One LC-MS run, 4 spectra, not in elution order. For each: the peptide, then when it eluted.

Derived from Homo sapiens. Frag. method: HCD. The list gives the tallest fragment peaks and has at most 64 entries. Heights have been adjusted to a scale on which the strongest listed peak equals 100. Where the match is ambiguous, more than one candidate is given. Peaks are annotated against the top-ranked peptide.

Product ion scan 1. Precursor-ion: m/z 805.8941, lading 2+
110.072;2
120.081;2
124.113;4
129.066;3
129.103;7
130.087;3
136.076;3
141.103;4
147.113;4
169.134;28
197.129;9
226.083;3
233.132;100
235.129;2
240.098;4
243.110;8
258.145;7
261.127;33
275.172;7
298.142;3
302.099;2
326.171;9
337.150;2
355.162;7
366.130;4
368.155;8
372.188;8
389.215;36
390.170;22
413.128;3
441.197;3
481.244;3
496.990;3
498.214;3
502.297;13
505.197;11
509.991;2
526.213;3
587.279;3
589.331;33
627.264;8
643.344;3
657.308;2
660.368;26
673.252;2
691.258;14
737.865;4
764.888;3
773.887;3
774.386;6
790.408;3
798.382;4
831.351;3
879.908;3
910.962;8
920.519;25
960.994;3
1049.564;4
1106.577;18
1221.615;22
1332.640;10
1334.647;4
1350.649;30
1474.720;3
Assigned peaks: y1 147.113, y2 275.172, y3 389.215, y4 502.297, y5 589.331, y6 660.368, y8 920.519, y9 1049.564, y10 1106.577, y11 1221.615, y12 1350.649, b2 261.127, b3 390.170, b4 505.197, b6 691.258, y1-H2O 129.103, y1-NH3 130.087, y2-NH3 258.145, y3-NH3 372.188, y6-NH3 643.344, y7-NH3 790.408, y12-H2O 1332.640, b2-CH4SO 197.129, b3-CH4SO 326.171, b4-CH4SO 441.197, b6-CH4SO 627.264, b6-H2O 673.252, a2 233.132, p-CH4SO++ 773.887, internal NQ 243.110, internal EDG 302.099, imm F 120.081
Best candidate: M[+15.9949]IEDGEIFASINQK, probability 99%
Elution time: 43.9 minutes

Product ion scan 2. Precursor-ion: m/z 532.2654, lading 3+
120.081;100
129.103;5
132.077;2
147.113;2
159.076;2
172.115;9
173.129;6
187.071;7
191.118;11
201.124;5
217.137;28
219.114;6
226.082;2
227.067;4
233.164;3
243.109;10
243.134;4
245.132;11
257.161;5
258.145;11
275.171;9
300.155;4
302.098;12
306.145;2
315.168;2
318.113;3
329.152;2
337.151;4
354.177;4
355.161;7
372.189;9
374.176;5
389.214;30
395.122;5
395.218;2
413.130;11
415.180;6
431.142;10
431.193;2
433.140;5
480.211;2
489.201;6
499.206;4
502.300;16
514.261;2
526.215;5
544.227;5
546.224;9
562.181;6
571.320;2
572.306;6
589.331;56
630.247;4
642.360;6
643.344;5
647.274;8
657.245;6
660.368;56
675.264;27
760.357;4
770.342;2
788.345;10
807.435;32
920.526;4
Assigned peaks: y1 147.113, y2 275.171, y3 389.214, y4 502.300, y5 589.331, y6 660.368, y7 807.435, y8 920.526, b2 245.132, b3 374.176, b4 489.201, b5 546.224, b6 675.264, b7 788.345, y1-H2O 129.103, y2-H2O 257.161, y2-NH3 258.145, y3-NH3 372.189, y5-H2O 571.320, y5-NH3 572.306, y6-H2O 642.360, y6-NH3 643.344, y7-H2O++ 395.218, b7-H2O 770.342, a2 217.137, a6 647.274, a7 760.357, internal AS 159.076, internal SI-CO 173.129, internal GE 187.071, internal FA-CO 191.118, internal SI 201.124, internal FA 219.114, internal NQ 243.109, internal IE 243.134, internal GEI 300.155, internal EDG 302.098, internal FAS 306.145, internal SIN 315.168, internal IEDG 415.180, internal EDGE 431.142, imm F 120.081
Best candidate: MIEDGEIFASINQK, probability 99%
Elution time: 45.8 minutes

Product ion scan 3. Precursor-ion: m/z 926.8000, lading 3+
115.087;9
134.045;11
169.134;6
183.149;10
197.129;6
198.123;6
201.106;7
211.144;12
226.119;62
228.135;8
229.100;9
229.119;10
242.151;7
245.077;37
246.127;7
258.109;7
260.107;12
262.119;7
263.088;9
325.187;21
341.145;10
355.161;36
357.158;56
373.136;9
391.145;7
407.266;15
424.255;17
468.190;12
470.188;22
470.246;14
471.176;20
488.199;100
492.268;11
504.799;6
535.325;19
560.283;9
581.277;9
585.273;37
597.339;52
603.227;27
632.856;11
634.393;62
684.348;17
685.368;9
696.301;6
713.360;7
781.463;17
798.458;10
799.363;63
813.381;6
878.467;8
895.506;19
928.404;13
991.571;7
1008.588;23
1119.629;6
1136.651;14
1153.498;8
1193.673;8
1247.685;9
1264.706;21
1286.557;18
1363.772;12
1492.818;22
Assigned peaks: y1 134.045, y2 263.088, y3 391.145, y4 488.199, y5 603.227, y11 1286.557, b2 211.144, b4 407.266, b5 535.325, b6 634.393, b7 781.463, b8 895.506, b9 1008.588, b10 1136.651, b11 1193.673, b12 1264.706, b13 1363.772, b14 1492.818, y2-H2O 245.077, y3-H2O 373.136, y4-H2O 470.188, y4-NH3 471.176, b9-NH3 991.571, b10-NH3 1119.629, b12-NH3 1247.685, a2 183.149, internal PV-CO 169.134, internal PV 197.129, internal PQ-CO 198.123, internal PM-CO 201.106, internal PQ 226.119, internal VQ 228.135, internal PM 229.100, internal VE 229.119, internal LQ 242.151, internal QE 258.109, internal MQ 260.107, internal FN 262.119, internal PVQ 325.187, internal DPQ 341.145, internal PQE 355.161, internal PMQ 357.158, internal PVQV 424.255, internal PMQI 470.246, internal PMQID 585.273, internal PVQVFN 685.368
Best candidate: PLPVQVFNLQGAVEPMQIDVDPQED, probability 99%
Elution time: 58.3 minutes

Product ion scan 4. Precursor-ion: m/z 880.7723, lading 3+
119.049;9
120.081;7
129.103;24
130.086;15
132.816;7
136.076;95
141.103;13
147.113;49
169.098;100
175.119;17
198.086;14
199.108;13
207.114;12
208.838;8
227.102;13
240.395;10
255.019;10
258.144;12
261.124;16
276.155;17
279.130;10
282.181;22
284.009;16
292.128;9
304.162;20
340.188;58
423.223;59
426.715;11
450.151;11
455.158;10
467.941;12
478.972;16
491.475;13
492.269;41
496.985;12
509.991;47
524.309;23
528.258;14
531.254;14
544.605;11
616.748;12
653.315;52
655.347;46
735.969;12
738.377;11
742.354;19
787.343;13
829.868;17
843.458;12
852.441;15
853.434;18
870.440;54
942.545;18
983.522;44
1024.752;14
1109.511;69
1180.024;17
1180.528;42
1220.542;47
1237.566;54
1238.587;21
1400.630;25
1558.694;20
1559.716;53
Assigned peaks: y1 147.113, y2 276.155, y3 423.223, y5 653.315, y9 1109.511, y10 1237.566, y11 1400.630, y13 1558.694, b2 227.102, b3 340.188, b5 524.309, b6 655.347, b8 870.440, b9 983.522, y1-H2O 129.103, y1-NH3 130.086, y2-H2O 258.144, y10-NH3 1220.542, b7-H2O 738.377, a2 199.108, internal YQ 292.128, imm F 120.081, imm Y 136.076
Best candidate: PEILAMTNLVSAYQNNDITEFEK, probability 99%
Elution time: 56.9 minutes